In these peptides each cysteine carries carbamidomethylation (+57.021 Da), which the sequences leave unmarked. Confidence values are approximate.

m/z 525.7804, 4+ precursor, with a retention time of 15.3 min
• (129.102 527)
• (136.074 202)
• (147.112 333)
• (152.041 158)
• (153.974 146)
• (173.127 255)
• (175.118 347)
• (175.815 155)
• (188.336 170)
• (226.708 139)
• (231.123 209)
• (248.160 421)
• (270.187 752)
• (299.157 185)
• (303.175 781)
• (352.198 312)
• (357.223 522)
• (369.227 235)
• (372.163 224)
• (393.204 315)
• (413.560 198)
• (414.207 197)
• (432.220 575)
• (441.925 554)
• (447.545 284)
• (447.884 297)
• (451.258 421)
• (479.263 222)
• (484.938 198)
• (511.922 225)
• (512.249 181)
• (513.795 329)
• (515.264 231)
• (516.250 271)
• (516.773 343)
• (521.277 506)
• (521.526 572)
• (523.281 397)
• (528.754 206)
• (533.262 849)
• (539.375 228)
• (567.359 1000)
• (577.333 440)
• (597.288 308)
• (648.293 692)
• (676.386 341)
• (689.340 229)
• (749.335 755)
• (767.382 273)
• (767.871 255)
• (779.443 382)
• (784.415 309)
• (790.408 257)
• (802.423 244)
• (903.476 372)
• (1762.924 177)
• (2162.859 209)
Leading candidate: SLRPLPDKHHGLTDTEQR - 99%
Monoisotopic mass: 2099.0872 Da; Mass error: +2.5 ppm; Share of listed intensity explained: 56%; Backbone bonds with an ion: 12 of 17; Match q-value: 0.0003; Observed mass: 2099.092 Da
Ions assigned:
- 175.12: y1
- 303.18: y2
- 432.22: y3
- 533.26: y4
- 648.29: y5
- 749.34: y6
- 528.75: y9^2
- 597.29: y10^2
- 767.38: y13^2
- 511.92: y13^3
- 357.22: b3
- 567.36: b5
- 779.44: b7
- 413.56: b11^3
- 676.39: b12^2
- 451.26: b12^3
- 484.94: b13^3
- 784.42: b14^2
- 523.28: b14^3
- 414.21: y3-18
- 515.26: y4-18
- 516.25: y4-17
- 513.80: b9-18^2
- 173.13: a2
- 521.28: prec-18^4
- 521.53: prec-17^4

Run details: The protein sample was treated with trypsin for digestion. Spectra were recorded on Orbitrap Exploris 480 using HCD fragmentation.